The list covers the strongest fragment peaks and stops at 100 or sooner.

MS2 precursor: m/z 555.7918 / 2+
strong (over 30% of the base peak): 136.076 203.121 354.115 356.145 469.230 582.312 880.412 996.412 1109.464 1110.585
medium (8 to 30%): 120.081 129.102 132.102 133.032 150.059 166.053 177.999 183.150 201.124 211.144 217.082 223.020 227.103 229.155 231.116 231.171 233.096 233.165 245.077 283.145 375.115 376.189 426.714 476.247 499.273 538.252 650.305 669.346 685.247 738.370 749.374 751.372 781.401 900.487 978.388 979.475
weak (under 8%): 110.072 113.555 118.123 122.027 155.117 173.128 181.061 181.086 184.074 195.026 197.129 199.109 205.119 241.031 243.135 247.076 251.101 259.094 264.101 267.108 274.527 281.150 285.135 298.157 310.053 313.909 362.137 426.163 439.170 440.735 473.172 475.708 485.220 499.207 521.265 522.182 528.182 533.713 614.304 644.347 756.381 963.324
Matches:
#1 MVVHFHEVL (firm)
Modifications: none
Molecular formula: C52H79N13O12S
Intensity explained: 25%
Protein: Kelch-like protein 42 (KLHL42, Q9P2K6)
Marked peaks: 880.41 = b7, 203.12 = a2, 979.48 = b8, 120.08 = imm. F, 132.10 = y1, 781.40 = y6, 231.12 = b2, 231.17 = y2, 751.37 = b6, 376.19 = b6 2+, 110.07 = imm. H, 440.74 = y7 2+, 521.27 = internal VHFH, 644.35 = y5, 614.30 = b5

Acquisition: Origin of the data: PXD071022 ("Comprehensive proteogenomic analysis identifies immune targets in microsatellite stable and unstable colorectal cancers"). Organism: Homo sapiens. Recorded for this sample: material: primary tumor tissue (rectum); clinical group: rectum adenocarcinoma; extract: HLA class I peptides (W6/32 immunoprecipitation). Undigested sample; no protease applied. The mass spectrometer used for acquisition was Orbitrap Ascend.